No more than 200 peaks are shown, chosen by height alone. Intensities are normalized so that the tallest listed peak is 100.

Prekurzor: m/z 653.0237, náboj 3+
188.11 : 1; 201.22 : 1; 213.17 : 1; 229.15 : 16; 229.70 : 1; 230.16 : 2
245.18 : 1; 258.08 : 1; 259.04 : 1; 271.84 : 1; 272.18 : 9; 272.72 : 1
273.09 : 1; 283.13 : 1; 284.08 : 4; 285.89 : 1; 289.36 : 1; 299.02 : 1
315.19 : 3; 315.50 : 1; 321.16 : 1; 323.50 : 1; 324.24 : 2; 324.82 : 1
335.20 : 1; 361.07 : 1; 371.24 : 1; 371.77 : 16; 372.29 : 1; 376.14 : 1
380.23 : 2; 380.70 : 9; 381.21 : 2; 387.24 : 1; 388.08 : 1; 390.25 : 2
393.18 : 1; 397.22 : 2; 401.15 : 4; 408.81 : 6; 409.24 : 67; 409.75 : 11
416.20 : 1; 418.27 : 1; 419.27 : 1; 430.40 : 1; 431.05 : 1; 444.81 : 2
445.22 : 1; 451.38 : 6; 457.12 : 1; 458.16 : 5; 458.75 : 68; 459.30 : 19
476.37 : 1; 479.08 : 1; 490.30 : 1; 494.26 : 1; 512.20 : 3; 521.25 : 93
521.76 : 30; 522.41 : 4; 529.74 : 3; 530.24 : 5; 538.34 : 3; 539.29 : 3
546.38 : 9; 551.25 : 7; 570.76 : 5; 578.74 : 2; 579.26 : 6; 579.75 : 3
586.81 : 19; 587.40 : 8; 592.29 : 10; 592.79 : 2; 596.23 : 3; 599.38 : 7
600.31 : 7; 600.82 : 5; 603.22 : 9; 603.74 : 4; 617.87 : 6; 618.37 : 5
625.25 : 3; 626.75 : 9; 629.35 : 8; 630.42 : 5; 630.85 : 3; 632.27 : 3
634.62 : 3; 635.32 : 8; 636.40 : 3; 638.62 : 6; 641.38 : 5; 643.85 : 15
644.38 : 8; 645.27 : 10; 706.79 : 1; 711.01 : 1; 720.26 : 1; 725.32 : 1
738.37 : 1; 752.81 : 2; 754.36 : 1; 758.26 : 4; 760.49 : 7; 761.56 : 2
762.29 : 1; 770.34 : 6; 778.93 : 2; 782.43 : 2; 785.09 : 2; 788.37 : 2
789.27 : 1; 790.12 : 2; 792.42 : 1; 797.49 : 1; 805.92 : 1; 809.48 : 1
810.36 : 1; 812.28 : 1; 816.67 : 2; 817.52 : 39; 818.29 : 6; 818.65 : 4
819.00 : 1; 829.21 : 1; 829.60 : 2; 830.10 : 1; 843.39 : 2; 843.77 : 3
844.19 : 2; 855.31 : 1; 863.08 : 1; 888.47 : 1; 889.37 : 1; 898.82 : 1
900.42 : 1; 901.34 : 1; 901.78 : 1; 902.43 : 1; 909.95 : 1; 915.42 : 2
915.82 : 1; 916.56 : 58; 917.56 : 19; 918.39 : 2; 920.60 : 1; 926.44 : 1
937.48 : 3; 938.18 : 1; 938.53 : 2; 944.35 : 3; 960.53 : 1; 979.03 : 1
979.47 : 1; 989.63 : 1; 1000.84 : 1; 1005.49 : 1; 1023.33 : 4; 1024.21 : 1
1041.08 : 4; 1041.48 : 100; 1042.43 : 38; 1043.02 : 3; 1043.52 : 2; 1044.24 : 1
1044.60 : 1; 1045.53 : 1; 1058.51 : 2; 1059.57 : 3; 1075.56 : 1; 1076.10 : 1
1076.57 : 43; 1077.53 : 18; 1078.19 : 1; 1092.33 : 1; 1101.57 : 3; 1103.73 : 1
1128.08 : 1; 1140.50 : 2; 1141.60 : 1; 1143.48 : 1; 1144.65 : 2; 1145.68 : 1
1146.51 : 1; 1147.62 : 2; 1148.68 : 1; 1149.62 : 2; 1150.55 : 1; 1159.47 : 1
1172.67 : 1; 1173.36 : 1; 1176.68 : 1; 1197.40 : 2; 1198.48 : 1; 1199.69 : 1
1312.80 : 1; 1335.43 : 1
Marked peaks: 272.18 is y2+, 380.70 is b5++, 401.15 is y3+, 409.24 is b6++, 458.75 is b7++, 521.25 is y9++, 530.24 is y4+, 546.38 is b3+, 570.76 is y10++, 599.38 is y11++, 629.35 is b4-H2O+, 645.27 is y5+, 760.49 is b5+, 761.56 is b5+ isotope, 778.93 is b13++, 817.52 is b6+, 916.56 is b7+, 917.56 is b7+ isotope, 944.35 is y8+, 1041.48 is y9+, 1042.43 is y9+ isotope, 1140.50 is y10+, 1141.60 is y10+ isotope
Call: (+304.21)-AAVTLGVPDALDEEPR
Match probability: 99%
Monoisotopic mass: 1956.0489 Da; Precursor error: +0.2 ppm; Explained intensity: 52%; Cleavages seen: 9 of 15; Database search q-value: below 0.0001; Protein match: O-methyltransferase (KY5_6672c, A0A291QIR9); Neutral mass: 1956.049 Da; Residues the ladder does not order: A1-V3, T4-L5, D9-L11, P15-R16

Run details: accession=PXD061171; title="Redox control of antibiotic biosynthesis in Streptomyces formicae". Material from Streptomyces formicae was analysed. The sample: material: whole-cell biomass; medium: SFM agar; time: 5 days growth. Proteins were subjected to digestion with trypsin. Spectra were acquired by CID fragmentation; the instrument was Orbitrap Eclipse. Low-resolution MS/MS; allow 0.5 m/z on fragment masses.